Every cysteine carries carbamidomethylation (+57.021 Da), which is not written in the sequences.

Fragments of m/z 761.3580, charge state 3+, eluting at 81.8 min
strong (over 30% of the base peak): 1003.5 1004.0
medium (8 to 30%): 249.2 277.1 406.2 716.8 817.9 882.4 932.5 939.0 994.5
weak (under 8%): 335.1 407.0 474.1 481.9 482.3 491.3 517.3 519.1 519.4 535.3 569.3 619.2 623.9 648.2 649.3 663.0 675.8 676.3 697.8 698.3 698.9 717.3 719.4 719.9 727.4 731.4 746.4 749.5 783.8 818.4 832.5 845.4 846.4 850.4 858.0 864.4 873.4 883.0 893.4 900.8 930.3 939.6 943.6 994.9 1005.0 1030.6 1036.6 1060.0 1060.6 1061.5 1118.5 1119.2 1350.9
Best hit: YIEIETTGEKGESFESFTSK - 0.99
Formula: C101H152N22O38
Precursor error: -5.1 ppm
Share of listed intensity explained: 71%
Bonds covered: 12 of 19
Neutral mass: 2281.052 Da
Order not shown by the fragments: Y1-I2, G8-E9, G11-E12, S16-K20
Fragment matches: {"249.2": "a2", "277.1": "b2", "406.2": "b3", "519.1": "b4", "569.3": "y5", "623.9": "y11(2+)", "648.2": "b5", "649.3": "b5 iso1", "675.8": "b12(2+)", "698.3": "y6", "716.8": "y13(2+)", "719.4": "b13(2+)", "749.5": "b6", "817.9": "y15(2+)", "845.4": "y7", "846.4": "y7 iso1", "873.4": "y16-H2O(2+)", "882.4": "y16(2+)", "932.5": "y8", "939.0": "y17(2+)", "994.5": "y18-H2O(2+)", "1003.5": "y18(2+)", "1118.5": "y10"}

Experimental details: The sample under study is from Prymnesium parvum. Lyophilized cells lysed in urea/SDS buffer, sonicated, reduced (DTT), alkylated (IAA), trypsin digested; nanoLC C18 (150 mm) 183-min gradient, Orbitrap Fusion positive mode, data-dependent HCD with ion-trap MS2. Recorded for this sample: strain: 12B1; material: lyophilized cell pellet; extract: tryptic peptides (urea/SDS lysate). Enzymatic digestion was performed using trypsin. Tandem mass spectra were obtained on Orbitrap Fusion by means of CID fragmentation. The fragment scans are low resolution (about ±0.5 m/z).